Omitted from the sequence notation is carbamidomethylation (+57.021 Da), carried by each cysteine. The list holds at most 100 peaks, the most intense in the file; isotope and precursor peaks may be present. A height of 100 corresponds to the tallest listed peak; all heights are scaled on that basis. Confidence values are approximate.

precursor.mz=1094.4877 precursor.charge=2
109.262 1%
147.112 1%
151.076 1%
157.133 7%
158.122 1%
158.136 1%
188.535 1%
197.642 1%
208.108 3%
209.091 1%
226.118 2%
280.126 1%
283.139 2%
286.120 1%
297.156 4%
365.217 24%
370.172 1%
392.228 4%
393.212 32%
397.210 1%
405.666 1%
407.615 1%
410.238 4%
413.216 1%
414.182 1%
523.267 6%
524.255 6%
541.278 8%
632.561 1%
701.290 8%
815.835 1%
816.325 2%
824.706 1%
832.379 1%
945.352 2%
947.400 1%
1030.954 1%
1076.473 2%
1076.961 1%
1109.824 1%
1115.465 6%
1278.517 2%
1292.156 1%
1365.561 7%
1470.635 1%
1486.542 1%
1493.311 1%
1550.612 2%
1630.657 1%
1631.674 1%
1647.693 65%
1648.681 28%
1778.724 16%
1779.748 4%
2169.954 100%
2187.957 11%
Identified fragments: y15 1647.693 | b4-NH3 393.212 | y16 1778.724 | precursor 2187.957 | b5 541.278 | y6 701.290 | y12 1365.561 | y10 1115.465 | b5-NH3 524.255 | b5-H2O 523.267 | b3 297.156 | b4-H2O 392.228 | b4 410.238 | b2-H2O 208.108 | y14 1550.612 | int PGQ 283.139 | y7 816.325 | y8 945.352 | y11 1278.517 | b2 226.118 | y3 397.210 | y15-NH3 1630.657 | b3-NH3 280.126 | b2-NH3 209.091 | y15-NH3++ 815.835 | y15-NH3 isotope 1631.674 | b14-NH3 1470.635 | int PGQS 370.172 | int MPGQ 414.182 | int MPG 286.120 | y1 147.112
Plausible peptides:
- QPAIMPGQSYGLEDGSCSYK (prob. 0.99)
Chemical formula: C93H142N24O33S2; Theoretical neutral mass: 2186.9613 Da; Error: -0.2 ppm; Share of listed intensity explained: 53%; Bonds covered: 13 of 19; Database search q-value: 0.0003; From protein: Heterogeneous nuclear ribonucleoprotein L (HNRNPL, P14866); Observed mass: 2186.961 Da; Residues the ladder does not order: Q1-P2, G7-Q8, G11-L12, G15-C17, S18-Y19

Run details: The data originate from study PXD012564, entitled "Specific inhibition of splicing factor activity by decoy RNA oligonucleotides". In terms of species, the sample is from Homo sapiens. Sample conditions: strain: HEK293; material: nuclear extract; extract: biotinylated RNA oligonucleotide pull-down. The peptides come from proteins digested with trypsin. Data were collected on Q Exactive. Note that fragments of known charge are reported as if singly charged.